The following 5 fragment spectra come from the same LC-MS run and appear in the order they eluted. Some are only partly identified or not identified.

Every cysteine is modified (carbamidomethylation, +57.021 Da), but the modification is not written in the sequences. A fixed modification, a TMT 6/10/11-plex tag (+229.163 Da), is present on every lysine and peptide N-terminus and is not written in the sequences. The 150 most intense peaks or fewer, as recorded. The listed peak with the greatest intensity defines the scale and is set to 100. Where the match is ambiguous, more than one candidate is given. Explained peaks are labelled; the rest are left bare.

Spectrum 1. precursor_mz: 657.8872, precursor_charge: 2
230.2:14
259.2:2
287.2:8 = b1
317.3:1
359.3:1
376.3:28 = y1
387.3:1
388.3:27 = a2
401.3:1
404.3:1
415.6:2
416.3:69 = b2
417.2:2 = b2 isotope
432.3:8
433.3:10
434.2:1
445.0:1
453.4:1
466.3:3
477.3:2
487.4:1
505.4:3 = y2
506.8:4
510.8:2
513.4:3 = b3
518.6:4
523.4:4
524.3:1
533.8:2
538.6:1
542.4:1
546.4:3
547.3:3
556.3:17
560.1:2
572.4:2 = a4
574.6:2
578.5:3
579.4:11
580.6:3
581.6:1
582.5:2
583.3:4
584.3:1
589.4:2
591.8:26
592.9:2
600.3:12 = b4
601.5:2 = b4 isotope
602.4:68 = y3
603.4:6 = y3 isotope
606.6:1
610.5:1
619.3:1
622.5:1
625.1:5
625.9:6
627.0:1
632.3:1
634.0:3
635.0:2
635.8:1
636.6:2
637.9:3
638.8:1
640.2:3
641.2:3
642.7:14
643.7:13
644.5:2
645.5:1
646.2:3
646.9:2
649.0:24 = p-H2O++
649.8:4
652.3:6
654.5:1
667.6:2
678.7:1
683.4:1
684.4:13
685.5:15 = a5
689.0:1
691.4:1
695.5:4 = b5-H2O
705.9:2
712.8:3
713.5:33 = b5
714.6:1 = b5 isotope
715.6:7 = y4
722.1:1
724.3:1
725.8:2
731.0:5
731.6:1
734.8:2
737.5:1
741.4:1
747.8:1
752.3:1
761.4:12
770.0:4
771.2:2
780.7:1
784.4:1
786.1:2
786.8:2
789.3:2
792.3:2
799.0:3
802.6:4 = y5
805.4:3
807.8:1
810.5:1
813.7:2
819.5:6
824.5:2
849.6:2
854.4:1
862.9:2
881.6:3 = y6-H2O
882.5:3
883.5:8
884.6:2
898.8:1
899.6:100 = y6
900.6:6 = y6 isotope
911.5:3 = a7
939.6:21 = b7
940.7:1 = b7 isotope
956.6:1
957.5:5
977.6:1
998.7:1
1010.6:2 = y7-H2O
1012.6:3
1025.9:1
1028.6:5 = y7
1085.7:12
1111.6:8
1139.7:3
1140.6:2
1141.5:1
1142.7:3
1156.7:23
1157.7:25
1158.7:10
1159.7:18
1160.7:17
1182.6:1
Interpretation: GEPSLPEK (0.95)
PTMs: only the fixed ones; Elemental formula: C53[13C]8H101N11[15N]2O18; Calculated monoisotopic mass: 1313.7597 Da; Bond coverage: 7 of 7; Protein match: Tyrosine-protein phosphatase non-receptor type 1 (PTPN1, P18031); Position in protein: 390-397; Species: Homo sapiens; Measured neutral mass: 1313.760 Da; Residues whose order the peaks leave open: none

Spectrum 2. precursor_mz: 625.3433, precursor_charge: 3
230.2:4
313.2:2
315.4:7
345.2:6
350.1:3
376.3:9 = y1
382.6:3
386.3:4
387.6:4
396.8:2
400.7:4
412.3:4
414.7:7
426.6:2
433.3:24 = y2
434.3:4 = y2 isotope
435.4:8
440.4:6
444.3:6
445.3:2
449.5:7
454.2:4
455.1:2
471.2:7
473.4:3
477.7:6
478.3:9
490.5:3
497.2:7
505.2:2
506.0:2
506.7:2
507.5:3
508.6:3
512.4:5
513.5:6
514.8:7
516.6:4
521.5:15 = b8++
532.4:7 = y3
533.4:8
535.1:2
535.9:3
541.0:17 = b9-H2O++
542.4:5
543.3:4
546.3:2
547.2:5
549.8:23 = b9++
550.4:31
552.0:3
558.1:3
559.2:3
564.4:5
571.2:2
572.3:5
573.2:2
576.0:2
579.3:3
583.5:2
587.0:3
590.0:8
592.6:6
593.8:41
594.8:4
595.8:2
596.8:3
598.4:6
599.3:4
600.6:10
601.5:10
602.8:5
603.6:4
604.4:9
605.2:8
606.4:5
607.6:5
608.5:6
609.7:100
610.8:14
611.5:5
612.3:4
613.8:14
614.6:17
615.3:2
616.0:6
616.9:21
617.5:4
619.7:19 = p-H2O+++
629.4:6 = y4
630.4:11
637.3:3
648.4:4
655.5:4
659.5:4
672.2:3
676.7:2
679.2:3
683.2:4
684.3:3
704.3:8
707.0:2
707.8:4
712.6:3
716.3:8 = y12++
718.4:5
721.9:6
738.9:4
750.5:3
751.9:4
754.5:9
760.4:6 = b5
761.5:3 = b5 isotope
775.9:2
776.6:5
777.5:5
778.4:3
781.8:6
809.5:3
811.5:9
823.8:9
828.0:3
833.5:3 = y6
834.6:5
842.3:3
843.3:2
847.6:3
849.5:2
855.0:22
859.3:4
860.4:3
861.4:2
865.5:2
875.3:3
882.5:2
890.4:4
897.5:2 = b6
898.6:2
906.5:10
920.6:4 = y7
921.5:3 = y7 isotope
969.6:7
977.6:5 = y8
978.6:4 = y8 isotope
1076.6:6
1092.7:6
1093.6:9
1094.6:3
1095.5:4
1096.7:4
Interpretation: VDTNTHGSGFPVGK (0.95)
PTMs: only the fixed ones; Elemental formula: C77[13C]8H134N20[15N]2O25; Calculated monoisotopic mass: 1873.0100 Da; Bond coverage: 10 of 13; Protein match: Protein Jumonji (JARID2, Q92833); Position in protein: 868-881; Species: Homo sapiens; Measured neutral mass: 1873.008 Da; Residues whose order the peaks leave open: V1-D2, T3-T5

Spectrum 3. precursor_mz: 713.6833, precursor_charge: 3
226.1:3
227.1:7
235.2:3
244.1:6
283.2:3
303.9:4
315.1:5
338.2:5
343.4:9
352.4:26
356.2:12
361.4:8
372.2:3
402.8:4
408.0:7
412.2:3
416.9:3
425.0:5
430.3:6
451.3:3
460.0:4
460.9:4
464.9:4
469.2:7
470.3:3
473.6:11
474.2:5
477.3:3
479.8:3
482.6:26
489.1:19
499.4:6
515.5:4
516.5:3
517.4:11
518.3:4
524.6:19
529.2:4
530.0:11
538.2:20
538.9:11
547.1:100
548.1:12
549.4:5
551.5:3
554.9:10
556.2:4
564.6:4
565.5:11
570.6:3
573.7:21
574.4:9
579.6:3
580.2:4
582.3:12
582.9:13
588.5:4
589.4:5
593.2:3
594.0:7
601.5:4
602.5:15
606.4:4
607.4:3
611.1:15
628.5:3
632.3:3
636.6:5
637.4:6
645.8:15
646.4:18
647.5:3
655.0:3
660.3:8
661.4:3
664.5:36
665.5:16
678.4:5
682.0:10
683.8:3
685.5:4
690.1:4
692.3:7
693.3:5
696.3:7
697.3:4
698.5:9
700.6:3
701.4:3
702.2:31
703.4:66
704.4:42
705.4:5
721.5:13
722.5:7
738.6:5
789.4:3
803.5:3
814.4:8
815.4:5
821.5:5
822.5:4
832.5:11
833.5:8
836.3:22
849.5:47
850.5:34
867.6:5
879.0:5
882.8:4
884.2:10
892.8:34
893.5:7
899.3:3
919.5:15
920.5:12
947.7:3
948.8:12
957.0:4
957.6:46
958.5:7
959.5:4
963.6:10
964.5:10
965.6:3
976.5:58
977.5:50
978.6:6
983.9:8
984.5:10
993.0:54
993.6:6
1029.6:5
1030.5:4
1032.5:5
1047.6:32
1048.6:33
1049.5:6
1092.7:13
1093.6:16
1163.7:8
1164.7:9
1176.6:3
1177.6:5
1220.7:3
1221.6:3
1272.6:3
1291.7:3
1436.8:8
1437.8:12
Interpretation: unidentified
Measured neutral mass: 2138.028 Da

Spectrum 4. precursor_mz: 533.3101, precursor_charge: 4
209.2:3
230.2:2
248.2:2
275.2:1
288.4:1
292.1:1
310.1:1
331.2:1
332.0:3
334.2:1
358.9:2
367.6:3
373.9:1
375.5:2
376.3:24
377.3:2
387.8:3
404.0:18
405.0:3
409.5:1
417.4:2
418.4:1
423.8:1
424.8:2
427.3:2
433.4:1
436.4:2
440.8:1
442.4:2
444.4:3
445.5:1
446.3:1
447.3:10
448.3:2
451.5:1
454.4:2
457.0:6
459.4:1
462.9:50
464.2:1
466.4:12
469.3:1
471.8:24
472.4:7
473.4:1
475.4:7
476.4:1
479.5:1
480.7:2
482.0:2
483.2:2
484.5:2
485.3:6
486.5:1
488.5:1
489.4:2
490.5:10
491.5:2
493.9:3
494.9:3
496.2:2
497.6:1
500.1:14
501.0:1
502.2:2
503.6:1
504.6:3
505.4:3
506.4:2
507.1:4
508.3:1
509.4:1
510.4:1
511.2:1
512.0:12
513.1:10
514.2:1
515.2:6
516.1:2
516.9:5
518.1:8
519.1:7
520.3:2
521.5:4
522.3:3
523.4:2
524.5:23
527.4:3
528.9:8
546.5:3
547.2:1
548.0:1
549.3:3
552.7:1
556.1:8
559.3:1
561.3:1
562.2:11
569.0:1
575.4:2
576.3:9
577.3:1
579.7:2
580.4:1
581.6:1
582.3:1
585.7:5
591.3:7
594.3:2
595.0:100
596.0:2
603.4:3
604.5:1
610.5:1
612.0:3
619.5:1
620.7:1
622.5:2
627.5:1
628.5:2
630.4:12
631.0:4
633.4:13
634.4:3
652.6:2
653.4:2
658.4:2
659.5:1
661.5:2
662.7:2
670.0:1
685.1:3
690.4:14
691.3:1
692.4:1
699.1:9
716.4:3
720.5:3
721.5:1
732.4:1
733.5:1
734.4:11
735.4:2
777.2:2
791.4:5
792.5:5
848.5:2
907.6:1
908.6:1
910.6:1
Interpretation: not identified
Measured neutral mass: 2129.211 Da

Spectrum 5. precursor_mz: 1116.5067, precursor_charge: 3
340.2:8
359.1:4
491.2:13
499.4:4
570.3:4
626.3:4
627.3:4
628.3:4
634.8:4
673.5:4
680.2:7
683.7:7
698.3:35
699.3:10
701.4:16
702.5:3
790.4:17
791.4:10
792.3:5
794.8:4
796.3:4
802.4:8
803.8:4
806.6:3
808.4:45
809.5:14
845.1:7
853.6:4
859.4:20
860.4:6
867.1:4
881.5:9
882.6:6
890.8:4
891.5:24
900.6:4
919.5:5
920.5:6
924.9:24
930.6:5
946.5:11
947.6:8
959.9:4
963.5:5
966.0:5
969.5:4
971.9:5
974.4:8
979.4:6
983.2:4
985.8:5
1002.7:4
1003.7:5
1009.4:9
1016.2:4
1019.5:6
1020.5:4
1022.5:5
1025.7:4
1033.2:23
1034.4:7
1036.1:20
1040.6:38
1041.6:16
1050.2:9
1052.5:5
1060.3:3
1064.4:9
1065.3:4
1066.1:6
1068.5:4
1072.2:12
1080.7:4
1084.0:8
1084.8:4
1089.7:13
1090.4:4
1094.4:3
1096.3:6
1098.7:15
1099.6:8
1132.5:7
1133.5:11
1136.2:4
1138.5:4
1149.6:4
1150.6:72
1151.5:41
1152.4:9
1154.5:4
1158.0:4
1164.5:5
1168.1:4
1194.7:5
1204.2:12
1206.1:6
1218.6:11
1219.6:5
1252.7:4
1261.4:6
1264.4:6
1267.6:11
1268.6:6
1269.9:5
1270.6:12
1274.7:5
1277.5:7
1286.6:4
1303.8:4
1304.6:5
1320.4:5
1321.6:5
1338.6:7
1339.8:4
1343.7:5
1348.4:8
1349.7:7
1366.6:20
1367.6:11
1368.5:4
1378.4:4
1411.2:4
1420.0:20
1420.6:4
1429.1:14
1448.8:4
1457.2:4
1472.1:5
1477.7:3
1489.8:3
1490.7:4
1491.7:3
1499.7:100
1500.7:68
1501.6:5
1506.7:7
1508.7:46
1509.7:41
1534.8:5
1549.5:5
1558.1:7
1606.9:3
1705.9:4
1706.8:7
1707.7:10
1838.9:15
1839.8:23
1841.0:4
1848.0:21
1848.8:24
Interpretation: none found
Measured neutral mass: 3346.498 Da

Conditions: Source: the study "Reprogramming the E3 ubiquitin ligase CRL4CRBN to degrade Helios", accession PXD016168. Sample source (organism): Homo sapiens. The sample: run type: fraction series; strain: Jurkat; material: cells; health: T-cell acute lymphoblastic leukemia cell line; time: 4 hours; tmt channels: vehicle (DMSO) x3, ALV1 1 µM, ALV2 1 µM; fraction: 15. Protease used: trypsin. MS2 spectra: CID, acquired on Orbitrap Fusion Lumos. Low-resolution MS/MS; allow 0.5 m/z on fragment masses.